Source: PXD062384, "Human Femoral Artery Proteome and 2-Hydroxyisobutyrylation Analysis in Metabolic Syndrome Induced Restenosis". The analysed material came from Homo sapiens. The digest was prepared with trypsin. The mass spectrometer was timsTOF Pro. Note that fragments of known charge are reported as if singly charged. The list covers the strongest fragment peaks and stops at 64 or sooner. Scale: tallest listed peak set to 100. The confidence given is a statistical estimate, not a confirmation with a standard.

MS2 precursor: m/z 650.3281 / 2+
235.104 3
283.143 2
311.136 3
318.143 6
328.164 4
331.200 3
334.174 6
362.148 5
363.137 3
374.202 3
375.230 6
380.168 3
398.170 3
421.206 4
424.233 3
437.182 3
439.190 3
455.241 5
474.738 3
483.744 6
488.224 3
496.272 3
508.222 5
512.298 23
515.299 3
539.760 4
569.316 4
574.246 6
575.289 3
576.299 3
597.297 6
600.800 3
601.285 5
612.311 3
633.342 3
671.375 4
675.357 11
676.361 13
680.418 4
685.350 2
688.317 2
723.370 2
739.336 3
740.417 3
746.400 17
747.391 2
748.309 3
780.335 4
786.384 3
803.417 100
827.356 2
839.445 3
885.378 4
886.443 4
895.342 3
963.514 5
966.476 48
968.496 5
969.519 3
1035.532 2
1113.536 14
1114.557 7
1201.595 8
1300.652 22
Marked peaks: internal FY-28 283.14 | internal FY 311.14 | b3 334.17 | y3 375.23 | internal SFY 398.17 | y8-18^2 474.74 | y8^2 483.74 | y4 512.30 | y10^2 600.80 | y5 675.36 | y6 746.40 | y7-17 786.38 | y7 803.42 | y8 966.48 | y9 1113.54
Best candidate: VSFYGAYHSLR
Match probability: 99%
PTMs: none
Chemical formula: C61H86N16O16
Precursor mass error: +0.7 ppm
Explained intensity: 54%
Cleavages seen: 8 of 10
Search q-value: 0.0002
Order not fixed by the main ion series: S9-R11